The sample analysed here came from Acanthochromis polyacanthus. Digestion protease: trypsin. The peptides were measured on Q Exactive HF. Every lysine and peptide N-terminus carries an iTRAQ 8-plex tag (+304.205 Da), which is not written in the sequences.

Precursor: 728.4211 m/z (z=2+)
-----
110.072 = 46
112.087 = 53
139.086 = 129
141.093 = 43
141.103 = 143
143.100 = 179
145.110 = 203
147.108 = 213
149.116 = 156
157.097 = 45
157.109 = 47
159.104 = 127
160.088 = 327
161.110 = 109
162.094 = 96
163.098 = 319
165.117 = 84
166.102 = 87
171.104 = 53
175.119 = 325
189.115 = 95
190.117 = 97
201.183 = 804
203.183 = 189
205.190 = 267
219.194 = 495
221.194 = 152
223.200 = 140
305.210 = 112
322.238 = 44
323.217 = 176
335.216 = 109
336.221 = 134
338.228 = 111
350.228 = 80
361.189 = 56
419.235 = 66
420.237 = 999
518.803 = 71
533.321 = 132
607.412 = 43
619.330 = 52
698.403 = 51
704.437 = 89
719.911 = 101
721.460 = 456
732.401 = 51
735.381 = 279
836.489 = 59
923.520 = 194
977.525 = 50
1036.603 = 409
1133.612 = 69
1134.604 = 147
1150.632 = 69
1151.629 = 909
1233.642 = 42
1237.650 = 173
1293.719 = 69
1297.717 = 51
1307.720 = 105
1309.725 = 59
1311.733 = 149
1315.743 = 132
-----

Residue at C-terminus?
That is arginine (R).

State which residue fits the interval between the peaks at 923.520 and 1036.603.
Subtraction gives 113.083, which matches the residue mass of leucine or isoleucine (L/I) (113.084).

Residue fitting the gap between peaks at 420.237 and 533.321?
The residue mass of leucine or isoleucine (L/I) is 113.084, which matches the gap of 113.084.

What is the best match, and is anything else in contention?
DISDNKR
Reliability: 99%
Other contenders: none

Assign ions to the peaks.
112.087: immonium R-NH3, 157.109: y1-H2O, 175.119: y1, 305.210: tag ion, 420.237: b1, 518.803: y6^2, 533.321: b2, 607.412: y2, 704.437: y3-NH3, 719.911: p-NH3^2, 721.460: y3, 735.381: b4, 836.489: y4, 923.520: y5, 1036.603: y6